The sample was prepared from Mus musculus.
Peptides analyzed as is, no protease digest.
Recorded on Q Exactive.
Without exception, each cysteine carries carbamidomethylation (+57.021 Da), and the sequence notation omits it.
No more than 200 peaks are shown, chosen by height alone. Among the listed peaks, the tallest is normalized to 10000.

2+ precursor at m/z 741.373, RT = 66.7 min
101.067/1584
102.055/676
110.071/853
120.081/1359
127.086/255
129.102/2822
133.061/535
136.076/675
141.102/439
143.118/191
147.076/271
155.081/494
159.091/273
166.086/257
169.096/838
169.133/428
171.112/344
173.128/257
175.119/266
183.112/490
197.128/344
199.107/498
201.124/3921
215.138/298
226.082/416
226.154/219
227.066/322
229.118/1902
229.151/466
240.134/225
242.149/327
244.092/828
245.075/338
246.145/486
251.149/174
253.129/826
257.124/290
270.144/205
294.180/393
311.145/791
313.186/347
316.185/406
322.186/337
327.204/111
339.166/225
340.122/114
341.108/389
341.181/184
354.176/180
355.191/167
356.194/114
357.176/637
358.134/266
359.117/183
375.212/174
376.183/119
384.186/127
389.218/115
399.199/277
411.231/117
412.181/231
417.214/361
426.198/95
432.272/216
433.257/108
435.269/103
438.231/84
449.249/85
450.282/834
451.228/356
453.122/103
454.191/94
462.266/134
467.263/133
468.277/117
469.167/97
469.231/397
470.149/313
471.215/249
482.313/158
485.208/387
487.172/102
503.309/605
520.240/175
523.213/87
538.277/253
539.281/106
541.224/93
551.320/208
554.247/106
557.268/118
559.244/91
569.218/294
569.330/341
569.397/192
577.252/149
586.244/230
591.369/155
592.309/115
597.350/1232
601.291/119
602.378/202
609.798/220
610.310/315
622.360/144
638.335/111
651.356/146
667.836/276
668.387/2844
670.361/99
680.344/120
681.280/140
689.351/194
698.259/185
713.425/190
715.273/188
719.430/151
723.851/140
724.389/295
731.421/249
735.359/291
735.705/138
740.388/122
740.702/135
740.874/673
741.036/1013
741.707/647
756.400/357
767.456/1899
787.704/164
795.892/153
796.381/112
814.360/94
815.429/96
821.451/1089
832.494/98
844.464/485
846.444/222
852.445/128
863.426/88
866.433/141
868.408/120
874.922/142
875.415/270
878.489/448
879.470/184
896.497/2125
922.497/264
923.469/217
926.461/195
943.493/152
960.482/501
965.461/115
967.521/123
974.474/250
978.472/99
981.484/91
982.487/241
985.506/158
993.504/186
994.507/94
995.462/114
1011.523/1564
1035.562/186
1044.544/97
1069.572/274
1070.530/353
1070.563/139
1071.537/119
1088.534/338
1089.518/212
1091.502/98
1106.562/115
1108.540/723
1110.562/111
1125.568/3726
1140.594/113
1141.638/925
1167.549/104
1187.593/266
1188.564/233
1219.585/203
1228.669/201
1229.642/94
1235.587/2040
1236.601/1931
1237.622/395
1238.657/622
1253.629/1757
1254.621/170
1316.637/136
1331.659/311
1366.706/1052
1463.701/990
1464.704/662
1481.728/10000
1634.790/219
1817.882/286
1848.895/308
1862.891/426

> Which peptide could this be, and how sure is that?
DLQNDEVAFRKF
Conf.: 0.99

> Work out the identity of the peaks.
102.055 imm. E; 120.081 imm. F; 166.086 y1; 201.124 a2; 229.118 b2; 294.180 y2; 339.166 b3-H2O; 341.108 NDE-H2O internal; 356.194 LQN internal; 357.176 b3; 358.134 QND internal; 359.117 NDE internal; 375.212 AFR internal; 432.272 y3-H2O; 433.257 y3-NH3; 450.282 y3; 454.191 b4-NH3; 471.215 b4; 503.309 AFRK internal; 569.218 b5-NH3; 586.244 b5; 597.350 y4; 651.356 y5-NH3; 668.387 y5; 698.259 b6-NH3; 767.456 y6; 814.360 b7; 878.489 y7-H2O; 879.470 y7-NH3; 896.497 y7; 993.504 y8-H2O; 994.507 y8-H2O iso1; 1011.523 y8; 1108.540 y9-NH3; 1125.568 y9; 1188.564 b10; 1253.629 y10; 1366.706 y11; 1481.728 precursor
Another precursor seems to contribute: GPVSPTVSFQPLPR/2 at m/z 741.41, with 155.081 b2; 175.119 y1; 341.181 b4; 438.231 b5; 539.281 b6; 844.464 y7; 1141.638 y10; 1228.669 y11